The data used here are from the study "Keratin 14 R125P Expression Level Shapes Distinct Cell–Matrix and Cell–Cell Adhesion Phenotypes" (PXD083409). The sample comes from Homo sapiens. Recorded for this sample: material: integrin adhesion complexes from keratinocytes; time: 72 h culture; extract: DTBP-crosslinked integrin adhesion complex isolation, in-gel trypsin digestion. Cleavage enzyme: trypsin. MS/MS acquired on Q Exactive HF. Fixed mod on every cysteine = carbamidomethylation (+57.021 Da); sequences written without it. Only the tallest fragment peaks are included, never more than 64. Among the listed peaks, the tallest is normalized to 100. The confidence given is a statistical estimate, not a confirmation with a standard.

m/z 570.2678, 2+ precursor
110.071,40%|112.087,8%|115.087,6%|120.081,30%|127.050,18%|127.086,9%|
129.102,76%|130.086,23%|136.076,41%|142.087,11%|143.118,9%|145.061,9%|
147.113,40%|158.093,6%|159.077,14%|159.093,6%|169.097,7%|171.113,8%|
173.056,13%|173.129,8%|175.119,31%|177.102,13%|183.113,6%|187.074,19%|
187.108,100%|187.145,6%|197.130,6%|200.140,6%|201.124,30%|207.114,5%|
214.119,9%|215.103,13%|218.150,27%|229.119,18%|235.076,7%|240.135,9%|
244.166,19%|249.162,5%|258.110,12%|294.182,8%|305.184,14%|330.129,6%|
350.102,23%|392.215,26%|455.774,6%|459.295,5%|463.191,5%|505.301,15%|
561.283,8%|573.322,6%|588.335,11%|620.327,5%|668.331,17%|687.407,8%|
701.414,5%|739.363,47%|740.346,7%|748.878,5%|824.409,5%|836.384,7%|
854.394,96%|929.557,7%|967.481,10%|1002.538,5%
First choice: GDIDAM[+31.9898]ISSAK (confidence 90%)
Elemental formula: C45H78N12O20S; Matched intensity: 44%; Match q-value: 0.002; Protein: Laminin subunit alpha-3 (LAMA3, Q16787); Organism: Homo sapiens; Residues the ladder does not order: G1-D2
Explained peaks: 147.11 y1, 218.15 y2, 305.18 y3, 392.22 y4, 505.30 y5, 668.33 y6, 739.36 y7, 854.39 y8, 967.48 y9, 173.06 b2, 129.10 y1-H2O, 130.09 y1-NH3, 200.14 y2-H2O, 201.12 y2-NH3, 836.38 y8-H2O, 145.06 a2, 350.10 int DAM[+31.9898]